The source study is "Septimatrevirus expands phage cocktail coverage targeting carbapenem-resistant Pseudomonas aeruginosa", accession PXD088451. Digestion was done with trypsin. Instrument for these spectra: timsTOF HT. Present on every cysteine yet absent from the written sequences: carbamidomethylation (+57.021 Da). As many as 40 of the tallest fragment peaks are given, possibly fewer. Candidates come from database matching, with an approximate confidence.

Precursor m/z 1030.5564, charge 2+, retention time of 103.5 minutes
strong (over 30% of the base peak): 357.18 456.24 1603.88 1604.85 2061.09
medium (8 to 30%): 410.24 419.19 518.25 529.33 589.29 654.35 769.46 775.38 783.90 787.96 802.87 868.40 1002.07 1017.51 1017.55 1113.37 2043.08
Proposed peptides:
- LDQVPTYLIDTLVAVEDR (confidence 90%)
Modifications: none; Matched intensity: 47%; Bonds covered: 6 of 17
Assignments: 357.18 b3, 419.19 y3, 456.24 b4, 589.29 y5, 654.35 b6, 1017.51 y9, 1604.85 y14